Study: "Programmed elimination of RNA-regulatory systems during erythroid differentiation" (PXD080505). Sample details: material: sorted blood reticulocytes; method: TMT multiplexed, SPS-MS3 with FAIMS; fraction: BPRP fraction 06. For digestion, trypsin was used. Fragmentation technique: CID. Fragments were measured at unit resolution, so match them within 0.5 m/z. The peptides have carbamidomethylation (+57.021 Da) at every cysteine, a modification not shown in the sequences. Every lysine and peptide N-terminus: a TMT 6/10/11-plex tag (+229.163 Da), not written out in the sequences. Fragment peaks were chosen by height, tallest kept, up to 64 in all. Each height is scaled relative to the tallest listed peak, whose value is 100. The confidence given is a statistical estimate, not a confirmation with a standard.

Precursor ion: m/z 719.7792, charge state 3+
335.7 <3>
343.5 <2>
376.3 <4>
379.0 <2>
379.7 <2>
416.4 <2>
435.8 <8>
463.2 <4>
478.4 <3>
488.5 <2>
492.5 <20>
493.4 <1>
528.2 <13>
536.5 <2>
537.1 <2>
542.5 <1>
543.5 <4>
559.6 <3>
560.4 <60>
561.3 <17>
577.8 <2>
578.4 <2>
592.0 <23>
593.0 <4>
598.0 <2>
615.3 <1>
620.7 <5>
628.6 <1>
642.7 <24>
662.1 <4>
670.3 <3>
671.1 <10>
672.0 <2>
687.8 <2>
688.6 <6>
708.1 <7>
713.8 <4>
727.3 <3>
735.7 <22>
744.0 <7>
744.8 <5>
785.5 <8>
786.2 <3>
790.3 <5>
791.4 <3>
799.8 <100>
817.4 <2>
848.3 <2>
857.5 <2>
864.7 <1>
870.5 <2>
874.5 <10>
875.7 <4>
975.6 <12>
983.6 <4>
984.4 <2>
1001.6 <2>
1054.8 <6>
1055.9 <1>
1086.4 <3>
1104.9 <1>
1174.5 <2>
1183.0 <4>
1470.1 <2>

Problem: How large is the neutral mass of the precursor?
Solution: With 1.00728 as the proton mass, (m/z − 1.00728) × 3 = 2156.316 Da.

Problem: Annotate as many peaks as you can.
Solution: y1+ at 376.3 | b4++ at 435.8 | y2+ at 463.2 | y7++ at 488.5 | b5++ at 492.5 | b6++ at 528.2 | a1+ at 559.6 | y3+ at 560.4 | y3+ M+1 at 561.3 | b7++ at 592.0 | b8++ at 642.7 | b9-H2O++ at 662.1 | b9++ at 671.1 | y4+ at 688.6 | p-H2O+++ at 713.8 | b10++ at 735.7 | y13++ at 786.2 | b11++ at 799.8 | b4+ at 870.5 | y6+ at 874.5 | y6+ M+1 at 875.7 | y7+ at 975.6 | b5+ at 983.6 | b5+ M+1 at 984.4 | b6+ at 1054.8 | b6+ M+1 at 1055.9 | b7+ at 1183.0

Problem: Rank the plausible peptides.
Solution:
* KVALIAQTGEQPSK (confidence 99%)